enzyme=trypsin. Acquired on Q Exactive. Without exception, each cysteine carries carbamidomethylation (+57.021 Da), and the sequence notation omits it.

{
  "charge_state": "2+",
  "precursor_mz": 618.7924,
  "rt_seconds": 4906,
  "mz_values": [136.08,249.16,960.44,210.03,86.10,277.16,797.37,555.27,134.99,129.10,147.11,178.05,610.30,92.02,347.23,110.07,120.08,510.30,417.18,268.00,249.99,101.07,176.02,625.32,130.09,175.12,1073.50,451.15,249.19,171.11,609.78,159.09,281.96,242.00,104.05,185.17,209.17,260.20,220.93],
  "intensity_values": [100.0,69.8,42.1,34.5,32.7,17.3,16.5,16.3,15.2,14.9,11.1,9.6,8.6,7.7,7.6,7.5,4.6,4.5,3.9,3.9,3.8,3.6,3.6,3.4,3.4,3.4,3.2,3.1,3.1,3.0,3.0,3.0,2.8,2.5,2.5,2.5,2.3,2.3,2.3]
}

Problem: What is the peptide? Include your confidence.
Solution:
- YLYGDDYSLK - near certain

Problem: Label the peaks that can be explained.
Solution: 86.10 imm(L/I) | 129.10 y1-H2O | 130.09 y1-NH3 | 136.08 imm(Y) | 147.11 y1 | 249.16 a2 | 260.20 y2 | 277.16 b2 | 347.23 y3 | 451.15 YGDD internal | 510.30 y4 | 609.78 precursor-H2O^2 | 625.32 y5 | 797.37 y7 | 960.44 y8 | 1073.50 y9

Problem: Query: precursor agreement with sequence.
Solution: The calculated m/z is 618.7928, so the error is -0.6 ppm.